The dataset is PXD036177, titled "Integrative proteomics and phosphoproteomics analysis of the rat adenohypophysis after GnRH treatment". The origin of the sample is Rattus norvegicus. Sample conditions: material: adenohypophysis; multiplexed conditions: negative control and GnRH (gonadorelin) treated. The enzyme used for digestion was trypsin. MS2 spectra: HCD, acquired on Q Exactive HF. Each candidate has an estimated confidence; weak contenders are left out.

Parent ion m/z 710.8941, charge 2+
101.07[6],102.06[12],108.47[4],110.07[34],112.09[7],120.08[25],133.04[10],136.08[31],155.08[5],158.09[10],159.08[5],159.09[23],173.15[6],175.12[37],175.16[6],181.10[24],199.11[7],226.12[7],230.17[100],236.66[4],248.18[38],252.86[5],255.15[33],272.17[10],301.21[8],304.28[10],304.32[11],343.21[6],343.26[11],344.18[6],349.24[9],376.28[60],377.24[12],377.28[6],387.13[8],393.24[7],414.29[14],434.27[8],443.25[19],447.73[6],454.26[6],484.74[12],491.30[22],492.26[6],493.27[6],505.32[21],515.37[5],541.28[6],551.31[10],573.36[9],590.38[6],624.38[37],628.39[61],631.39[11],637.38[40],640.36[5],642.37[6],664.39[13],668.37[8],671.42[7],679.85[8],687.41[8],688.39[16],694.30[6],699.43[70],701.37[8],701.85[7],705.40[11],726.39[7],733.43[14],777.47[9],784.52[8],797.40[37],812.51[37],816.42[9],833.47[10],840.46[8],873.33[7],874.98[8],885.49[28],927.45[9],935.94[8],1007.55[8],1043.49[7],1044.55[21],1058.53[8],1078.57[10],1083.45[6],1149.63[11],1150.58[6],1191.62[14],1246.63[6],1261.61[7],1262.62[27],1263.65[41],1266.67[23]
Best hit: [TMT6plex]-FGFSEPLAAPR
Match confidence: secure, 99%
PTMs: a TMT 6/10/11-plex tag on the N-terminus | Molecular formula: C64[13C]4H102N15[15N]O17 | Calculated monoisotopic mass: 1419.7713 Da | Cleavages seen: 9 of 10 | Species: Rattus norvegicus
Peak identities: 102.06: immonium E; 112.09: immonium R-NH3; 120.08: immonium F; 158.09: y1-NH3; 175.12: y1; 230.17: tag ion; 255.15: y2-NH3; 272.17: y2; 343.21: y3; 349.24: a1; 377.24: b1; 434.27: b2; 624.38: y6; 668.37: b4; 797.40: b5; 840.46: y8; 1007.55: b7; 1044.55: y10; 1078.57: b8; 1149.63: b9